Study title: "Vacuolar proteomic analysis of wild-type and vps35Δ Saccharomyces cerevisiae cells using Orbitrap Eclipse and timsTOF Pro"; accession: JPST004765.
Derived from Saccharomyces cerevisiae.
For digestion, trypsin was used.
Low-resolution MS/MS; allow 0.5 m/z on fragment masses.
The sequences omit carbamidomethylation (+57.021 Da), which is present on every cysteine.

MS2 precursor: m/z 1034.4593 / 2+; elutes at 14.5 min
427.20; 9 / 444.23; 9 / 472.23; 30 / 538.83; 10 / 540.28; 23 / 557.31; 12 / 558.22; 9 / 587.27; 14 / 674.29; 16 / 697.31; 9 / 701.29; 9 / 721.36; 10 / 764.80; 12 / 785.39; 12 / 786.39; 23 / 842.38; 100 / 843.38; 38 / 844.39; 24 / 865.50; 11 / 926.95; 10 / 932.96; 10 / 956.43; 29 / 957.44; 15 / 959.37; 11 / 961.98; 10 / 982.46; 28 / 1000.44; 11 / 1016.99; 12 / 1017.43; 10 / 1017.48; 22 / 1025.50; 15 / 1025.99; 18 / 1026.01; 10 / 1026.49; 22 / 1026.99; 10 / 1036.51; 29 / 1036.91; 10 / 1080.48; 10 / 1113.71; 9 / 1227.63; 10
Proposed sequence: QSNNINNDVLNPASDMHGQ
Conf.: firm
Elemental formula: C82H130N28O33S; Monoisotopic mass: 2066.9076 Da; Mass error: -1.7 ppm; Matched intensity: 54%; Cleavages seen: 10 of 18; Protein's organism: Saccharomyces cerevisiae
Peak labels: b4-NH3 (427.20) | b4 (444.23) | y4 (472.23) | b5-NH3 (540.28) | b5 (557.31) | y5 (587.27) | y6 (674.29) | b7 (785.39) | y8 (842.38) | y8 iso1 (843.38) | y17++ (926.95) | b17++ (932.96) | y9 (956.43) | y9 iso1 (957.44) | b9-NH3 (982.46) | precursor-H2O++ (1025.50)